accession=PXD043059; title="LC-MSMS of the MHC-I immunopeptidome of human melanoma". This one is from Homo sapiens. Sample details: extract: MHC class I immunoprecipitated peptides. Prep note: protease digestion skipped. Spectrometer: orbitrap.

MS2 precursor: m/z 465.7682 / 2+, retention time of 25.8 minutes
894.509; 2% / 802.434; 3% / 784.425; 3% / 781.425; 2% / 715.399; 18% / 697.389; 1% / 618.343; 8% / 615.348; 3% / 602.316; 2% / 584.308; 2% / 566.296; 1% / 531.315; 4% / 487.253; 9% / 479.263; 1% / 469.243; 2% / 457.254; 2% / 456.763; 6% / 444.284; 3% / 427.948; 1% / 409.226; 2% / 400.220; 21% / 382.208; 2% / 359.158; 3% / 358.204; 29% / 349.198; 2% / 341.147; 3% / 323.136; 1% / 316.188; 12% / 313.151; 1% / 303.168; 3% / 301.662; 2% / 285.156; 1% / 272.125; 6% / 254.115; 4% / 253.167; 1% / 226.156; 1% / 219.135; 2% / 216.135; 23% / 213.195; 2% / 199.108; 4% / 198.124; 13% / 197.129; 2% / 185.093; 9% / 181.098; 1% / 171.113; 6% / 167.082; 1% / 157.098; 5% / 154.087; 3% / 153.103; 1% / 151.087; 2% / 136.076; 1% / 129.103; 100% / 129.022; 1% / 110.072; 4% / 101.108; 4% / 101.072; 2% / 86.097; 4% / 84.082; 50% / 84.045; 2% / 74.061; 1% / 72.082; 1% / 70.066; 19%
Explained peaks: 219.135: y2; 316.188: y3; 444.284: y4; 531.315: y5; 618.343: y6; 715.399: y7; 358.204: y7^2; 802.434: y8; 216.135: b2; 400.220: b4; 487.253: b5; 615.348: b6; 697.389: y7-18; 349.198: y7-18^2; 784.425: y8-18; 198.124: b2-18; 199.108: b2-17; 382.208: b4-18; 469.243: b5-18; 781.425: b8-18; 101.108: a1; 456.763: p-18^2; 457.254: p-17^2; 157.098: SP-28 internal; 167.082: SP-18 internal; 185.093: SP internal; 226.156: KP internal; 254.115: SPS-18 internal; 272.125: SPS internal; 285.156: SSK-18 internal; 303.168: SSK internal; 359.158: SPSS internal; 584.308: PSSKPS internal; 70.066: immonium P; 84.082: immonium K-17; 86.097: immonium L/I
Best hit: KSPSSKPSL [confident]
Chemical formula: C40H71N11O14; Calculated monoisotopic mass: 929.5182 Da; Error: +3.9 ppm; Explained intensity: 66%; Cleavages seen: 7 of 8; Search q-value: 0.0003; Source protein: Pre-mRNA-processing factor 17 (CDC40, O60508); Position in protein: 42-50